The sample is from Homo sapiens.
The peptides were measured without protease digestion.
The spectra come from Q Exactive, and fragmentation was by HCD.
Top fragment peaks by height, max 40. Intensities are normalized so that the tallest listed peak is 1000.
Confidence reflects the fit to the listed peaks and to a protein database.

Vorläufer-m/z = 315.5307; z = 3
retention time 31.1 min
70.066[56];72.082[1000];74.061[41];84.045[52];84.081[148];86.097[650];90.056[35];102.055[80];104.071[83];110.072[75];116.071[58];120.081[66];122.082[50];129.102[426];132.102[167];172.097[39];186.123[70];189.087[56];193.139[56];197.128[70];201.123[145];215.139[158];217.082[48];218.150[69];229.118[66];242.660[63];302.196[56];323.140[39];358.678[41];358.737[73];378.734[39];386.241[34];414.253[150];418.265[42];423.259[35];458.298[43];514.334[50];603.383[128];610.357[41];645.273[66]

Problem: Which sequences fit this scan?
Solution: VEIGKTVKA
Match confidence: almost certain
Lower-ranked matches: none close

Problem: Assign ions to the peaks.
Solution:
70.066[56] unassigned;72.082[1000] immonium V;74.061[41] immonium T;84.045[52] immonium E-H2O;84.081[148] immonium K-NH3;86.097[650] immonium L/I;90.056[35] y(1)+;102.055[80] immonium E;104.071[83] unassigned;110.072[75] unassigned;116.071[58] unassigned;120.081[66] unassigned;122.082[50] unassigned;129.102[426] unassigned;132.102[167] unassigned;172.097[39] unassigned;186.123[70] GK internal;189.087[56] unassigned;193.139[56] unassigned;197.128[70] unassigned;201.123[145] a(2)+;215.139[158] unassigned;217.082[48] unassigned;218.150[69] y(2)+;229.118[66] b(2)+;242.660[63] unassigned;302.196[56] y(6)++;323.140[39] unassigned;358.678[41] unassigned;358.737[73] y(7)++;378.734[39] unassigned;386.241[34] GKTV internal;414.253[150] y(8)-H2O++;418.265[42] y(4)+;423.259[35] y(8)++;458.298[43] unassigned;514.334[50] unassigned;603.383[128] y(6)+;610.357[41] b(6)-H2O+;645.273[66] unassigned

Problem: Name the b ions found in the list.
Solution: b2.

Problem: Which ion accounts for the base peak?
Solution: The peak at m/z 72.082 comes from immonium V, that is, the immonium ion of valine.